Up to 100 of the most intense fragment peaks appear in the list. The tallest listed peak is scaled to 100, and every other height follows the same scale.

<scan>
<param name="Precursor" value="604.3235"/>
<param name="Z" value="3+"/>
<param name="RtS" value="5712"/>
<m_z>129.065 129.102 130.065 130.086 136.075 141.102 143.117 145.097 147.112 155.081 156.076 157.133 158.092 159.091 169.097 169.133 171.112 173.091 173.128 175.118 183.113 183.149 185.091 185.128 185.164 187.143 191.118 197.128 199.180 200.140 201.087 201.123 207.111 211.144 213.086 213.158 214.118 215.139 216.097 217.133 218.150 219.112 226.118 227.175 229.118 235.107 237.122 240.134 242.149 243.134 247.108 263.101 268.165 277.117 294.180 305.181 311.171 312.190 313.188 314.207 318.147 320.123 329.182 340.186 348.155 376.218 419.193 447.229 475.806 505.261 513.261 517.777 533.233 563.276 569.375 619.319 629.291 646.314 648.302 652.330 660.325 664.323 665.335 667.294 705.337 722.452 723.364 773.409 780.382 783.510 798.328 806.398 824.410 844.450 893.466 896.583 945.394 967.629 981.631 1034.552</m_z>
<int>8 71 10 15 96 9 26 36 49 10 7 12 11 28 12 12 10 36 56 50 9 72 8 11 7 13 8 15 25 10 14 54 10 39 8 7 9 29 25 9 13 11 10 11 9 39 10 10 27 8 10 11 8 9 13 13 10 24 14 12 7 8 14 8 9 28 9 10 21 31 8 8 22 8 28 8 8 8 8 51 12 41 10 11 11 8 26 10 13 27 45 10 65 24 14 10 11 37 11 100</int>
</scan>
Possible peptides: {"TAYTNILPITAFEASAK": "very high"}
Precursor error: -1.4 ppm
Share of listed intensity explained: 43%
Neutral mass: 1809.949 Da
Peak assignments: 147.112 y1, 218.150 y2, 305.181 y3, 376.218 y4, 505.261 y5, 652.330 y6, 723.364 y7, 824.410 y8, 1034.552 y10, 517.777 y10²⁺, 173.091 b2, 664.323 b6, 129.102 y1-H2O, 130.086 y1-NH3, 200.140 y2-H2O, 201.123 y2-NH3, 806.398 y8-H2O, 155.081 b2-H2O, 318.147 b3-H2O, 419.193 b4-H2O, 533.233 b5-H2O, 646.314 b6-H2O, 145.097 a2, 294.180 internal-PIT-H2O, 311.171 internal-TNI-H2O, 312.190 internal-PIT, 329.182 internal-TNI, 348.155 internal-AFE, 136.075 Imm-Y

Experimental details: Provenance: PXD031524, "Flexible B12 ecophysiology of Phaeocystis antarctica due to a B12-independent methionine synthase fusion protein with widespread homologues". Species sampled: Phaeocystis antarctica. For digestion, trypsin was used. Which instrument? Q Exactive.